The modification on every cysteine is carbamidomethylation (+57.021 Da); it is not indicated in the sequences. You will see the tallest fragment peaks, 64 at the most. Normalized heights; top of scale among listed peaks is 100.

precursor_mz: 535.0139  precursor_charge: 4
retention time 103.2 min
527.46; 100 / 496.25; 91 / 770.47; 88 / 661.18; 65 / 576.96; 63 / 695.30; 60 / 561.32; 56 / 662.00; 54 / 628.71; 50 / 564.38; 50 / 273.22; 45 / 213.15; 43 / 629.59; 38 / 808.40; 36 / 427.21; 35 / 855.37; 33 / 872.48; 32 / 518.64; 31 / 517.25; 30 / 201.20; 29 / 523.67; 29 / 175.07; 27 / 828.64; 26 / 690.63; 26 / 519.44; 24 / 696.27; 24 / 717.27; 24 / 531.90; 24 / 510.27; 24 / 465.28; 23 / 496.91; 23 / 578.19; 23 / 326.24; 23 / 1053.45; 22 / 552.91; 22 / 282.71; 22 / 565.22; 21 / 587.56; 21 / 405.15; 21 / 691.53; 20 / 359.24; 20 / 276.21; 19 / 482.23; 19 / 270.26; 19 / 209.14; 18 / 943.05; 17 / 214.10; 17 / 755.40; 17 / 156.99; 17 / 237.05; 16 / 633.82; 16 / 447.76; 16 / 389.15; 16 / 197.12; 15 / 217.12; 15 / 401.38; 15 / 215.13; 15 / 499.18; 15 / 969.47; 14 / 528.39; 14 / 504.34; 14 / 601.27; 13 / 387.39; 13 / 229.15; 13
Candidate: (+27.99)-QPDLFKDIVNMLMHHDR (more likely than not, 80%)
Peak annotations:
175.07  y1
427.21  y3
564.38  y4
282.71  y4++
695.30  y5
808.40  y6
1053.45  y8
527.46  y8++
576.96  y9++
828.64  y13++
552.91  y13+++
628.71  y15+++
661.18  y16+++
156.99  b1
482.23  b4
872.48  b7
237.05  b2-NH3
465.28  b4-NH3
565.22  y4 isotope
696.27  y5 isotope

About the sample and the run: The biological source of the sample is Homo sapiens. Conditions of this sample: material: skeletal muscle biopsy; clinical group: healthy (no neuromuscular disorder); extract: whole tissue protein lysate, tryptic digest. The digest was prepared with trypsin. Precursors were fragmented using HCD; instrument: Orbitrap Fusion Lumos. Fragment m/z values are accurate only to about 0.5.